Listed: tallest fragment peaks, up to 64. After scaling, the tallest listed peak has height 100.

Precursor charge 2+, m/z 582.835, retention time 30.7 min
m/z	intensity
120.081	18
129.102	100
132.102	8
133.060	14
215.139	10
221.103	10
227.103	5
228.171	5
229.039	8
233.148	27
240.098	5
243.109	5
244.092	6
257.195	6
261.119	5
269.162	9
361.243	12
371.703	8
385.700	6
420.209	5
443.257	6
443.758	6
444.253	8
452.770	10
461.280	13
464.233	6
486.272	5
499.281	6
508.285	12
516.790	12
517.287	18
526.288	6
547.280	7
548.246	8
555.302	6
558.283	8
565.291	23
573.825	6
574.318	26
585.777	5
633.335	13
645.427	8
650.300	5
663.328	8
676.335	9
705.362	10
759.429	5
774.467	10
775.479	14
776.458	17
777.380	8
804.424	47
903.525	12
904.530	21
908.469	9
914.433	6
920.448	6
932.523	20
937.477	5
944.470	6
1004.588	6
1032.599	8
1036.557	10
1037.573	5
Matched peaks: y1+ (132.102), y2+ (233.148), y3+ (361.243), y8+ (908.469), y9+ (1036.557), b2+ (257.195), b4+ (443.257), b5+ (558.283), b6+ (705.362), b7+ (804.424), b8+ (932.523), b9++ (517.287), y2-H2O+ (215.139), b9-H2O++ (508.285), prec-H2O++ (573.825), prec-NH3++ (574.318), Imm-F (120.081)
Top candidate: KKGEDFVKTL - near certain
Modifications: none
Elemental formula: C53H89N13O16
Calculated mass: 1163.6550 Da
Intensity explained: 35%
Backbone bonds with an ion: 8 of 9
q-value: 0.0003
Precursor neutral mass: 1163.655 Da

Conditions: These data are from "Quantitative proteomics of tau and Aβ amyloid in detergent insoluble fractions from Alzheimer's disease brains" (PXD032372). The sample was obtained from Homo sapiens. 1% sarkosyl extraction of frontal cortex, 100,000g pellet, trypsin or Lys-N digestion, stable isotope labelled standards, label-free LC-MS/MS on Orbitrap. Sample conditions: material: frontal cortex; clinical group: Alzheimer's disease. The peptides result from digestion with Lys-N. Precursors were fragmented using HCD; instrument: Orbitrap Eclipse.